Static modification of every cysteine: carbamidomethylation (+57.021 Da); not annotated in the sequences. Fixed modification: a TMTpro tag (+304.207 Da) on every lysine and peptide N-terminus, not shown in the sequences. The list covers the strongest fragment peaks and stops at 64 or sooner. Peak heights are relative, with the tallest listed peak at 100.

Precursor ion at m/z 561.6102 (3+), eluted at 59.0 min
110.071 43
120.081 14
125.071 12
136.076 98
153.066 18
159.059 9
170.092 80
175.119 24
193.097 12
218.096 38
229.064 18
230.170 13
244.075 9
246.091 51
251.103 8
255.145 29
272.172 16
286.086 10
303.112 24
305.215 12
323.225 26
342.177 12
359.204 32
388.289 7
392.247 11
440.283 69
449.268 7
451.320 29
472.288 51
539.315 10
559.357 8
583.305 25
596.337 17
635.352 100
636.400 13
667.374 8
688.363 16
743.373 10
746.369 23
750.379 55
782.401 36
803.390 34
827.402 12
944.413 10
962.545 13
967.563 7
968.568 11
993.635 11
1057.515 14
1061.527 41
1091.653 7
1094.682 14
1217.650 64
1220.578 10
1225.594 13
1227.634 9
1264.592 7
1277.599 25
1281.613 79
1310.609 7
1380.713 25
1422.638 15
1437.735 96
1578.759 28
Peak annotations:
| m/z | ion |
|---|---|
| 635.352 | y_5 |
| 136.076 | imm. Y |
| 750.379 | y_6 |
| 472.288 | y_4 |
| 359.204 | y_3 |
| 255.145 | y_2-NH3 |
| 175.119 | y_1 |
| 272.172 | y_2 |
| 342.177 | y_3-NH3 |
| 305.215 | tag ion |
Candidates: {"NMGYYDYISPR": "99%"}
Mods: only the fixed ones; Theoretical neutral mass: 1681.8095 Da; Error: -0.4 ppm; Bonds covered: 6 of 10; Protein: 2-oxoglutarate dehydrogenase-like, mitochondrial (Ogdhl, D3ZQD3); Protein positions: 948-958; Measured neutral mass: 1681.809 Da; Order not shown by the fragments: N1-Y5

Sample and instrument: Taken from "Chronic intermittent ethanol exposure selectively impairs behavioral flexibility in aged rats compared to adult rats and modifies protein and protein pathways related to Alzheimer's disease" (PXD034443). Sample species: Rattus norvegicus. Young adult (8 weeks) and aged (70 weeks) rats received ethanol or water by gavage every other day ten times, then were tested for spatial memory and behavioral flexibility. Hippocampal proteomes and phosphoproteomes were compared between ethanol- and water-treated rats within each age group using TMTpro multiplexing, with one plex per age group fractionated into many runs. The sample: material: hippocampus; time: young adult (8 weeks old at start); tmt mix: ethanol gavage and water gavage rats; fraction: 5. Proteins were cut into peptides with trypsin. Source instrument: Q Exactive HF.